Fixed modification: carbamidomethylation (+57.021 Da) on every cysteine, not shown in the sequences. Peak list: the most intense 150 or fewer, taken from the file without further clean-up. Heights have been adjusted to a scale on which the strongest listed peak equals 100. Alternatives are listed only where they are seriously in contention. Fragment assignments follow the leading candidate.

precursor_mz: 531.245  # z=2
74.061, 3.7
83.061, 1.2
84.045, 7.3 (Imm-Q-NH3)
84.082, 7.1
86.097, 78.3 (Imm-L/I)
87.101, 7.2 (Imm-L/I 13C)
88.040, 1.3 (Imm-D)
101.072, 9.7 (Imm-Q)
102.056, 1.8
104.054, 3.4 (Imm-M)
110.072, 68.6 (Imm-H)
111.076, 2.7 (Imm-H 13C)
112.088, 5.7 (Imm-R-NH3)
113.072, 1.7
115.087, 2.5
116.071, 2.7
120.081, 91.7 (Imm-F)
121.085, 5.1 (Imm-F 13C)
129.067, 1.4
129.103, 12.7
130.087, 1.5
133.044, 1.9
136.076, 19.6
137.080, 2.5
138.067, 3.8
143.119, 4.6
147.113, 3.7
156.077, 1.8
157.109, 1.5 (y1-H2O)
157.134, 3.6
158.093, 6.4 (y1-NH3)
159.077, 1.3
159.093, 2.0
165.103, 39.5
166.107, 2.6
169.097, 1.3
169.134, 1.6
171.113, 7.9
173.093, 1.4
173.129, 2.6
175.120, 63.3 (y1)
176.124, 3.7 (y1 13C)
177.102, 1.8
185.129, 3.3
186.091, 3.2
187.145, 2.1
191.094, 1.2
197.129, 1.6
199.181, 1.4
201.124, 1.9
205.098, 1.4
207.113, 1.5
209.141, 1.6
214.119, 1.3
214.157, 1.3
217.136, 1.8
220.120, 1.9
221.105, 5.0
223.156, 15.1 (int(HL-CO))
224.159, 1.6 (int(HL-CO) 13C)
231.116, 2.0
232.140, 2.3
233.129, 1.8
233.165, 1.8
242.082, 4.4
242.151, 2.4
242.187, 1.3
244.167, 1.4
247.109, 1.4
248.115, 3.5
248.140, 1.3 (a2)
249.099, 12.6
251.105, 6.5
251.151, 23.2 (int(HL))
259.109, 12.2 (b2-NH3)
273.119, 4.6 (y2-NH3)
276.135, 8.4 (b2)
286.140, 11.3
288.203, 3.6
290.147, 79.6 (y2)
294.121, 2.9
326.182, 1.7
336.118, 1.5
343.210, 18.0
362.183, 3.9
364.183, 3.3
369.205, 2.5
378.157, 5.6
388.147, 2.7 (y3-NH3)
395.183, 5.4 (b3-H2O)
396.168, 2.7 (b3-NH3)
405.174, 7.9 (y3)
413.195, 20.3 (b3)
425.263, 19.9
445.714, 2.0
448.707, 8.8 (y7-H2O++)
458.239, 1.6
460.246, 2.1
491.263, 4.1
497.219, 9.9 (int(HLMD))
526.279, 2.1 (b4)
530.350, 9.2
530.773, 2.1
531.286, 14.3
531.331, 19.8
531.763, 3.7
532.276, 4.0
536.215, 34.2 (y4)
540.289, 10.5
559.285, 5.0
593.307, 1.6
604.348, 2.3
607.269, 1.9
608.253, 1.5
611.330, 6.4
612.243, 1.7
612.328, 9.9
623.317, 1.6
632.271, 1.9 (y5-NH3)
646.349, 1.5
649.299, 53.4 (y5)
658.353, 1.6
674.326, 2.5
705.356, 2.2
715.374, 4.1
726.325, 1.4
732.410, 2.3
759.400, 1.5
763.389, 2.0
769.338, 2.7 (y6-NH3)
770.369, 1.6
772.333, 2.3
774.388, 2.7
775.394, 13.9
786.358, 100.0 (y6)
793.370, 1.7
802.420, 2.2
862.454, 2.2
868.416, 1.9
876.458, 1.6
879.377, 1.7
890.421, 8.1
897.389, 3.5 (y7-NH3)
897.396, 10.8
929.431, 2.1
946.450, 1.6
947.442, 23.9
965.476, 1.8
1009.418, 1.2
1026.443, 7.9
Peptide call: FQHLMDDR
Confidence: 99%
Alternative assignments: nothing close
Mods: none | Bonds covered: 6 of 7 | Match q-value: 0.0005

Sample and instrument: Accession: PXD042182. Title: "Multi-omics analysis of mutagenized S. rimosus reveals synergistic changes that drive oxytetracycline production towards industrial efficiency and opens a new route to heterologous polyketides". Source organism: Streptomyces rimosus subsp. rimosus. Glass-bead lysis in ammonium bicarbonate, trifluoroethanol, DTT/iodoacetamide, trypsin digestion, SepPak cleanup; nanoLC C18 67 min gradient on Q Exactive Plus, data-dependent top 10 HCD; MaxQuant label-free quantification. Experimental condition: material: cells. Proteolysis: trypsin. Multiply charged fragments may be listed at their singly charged m/z, since the data were charge-deconvoluted.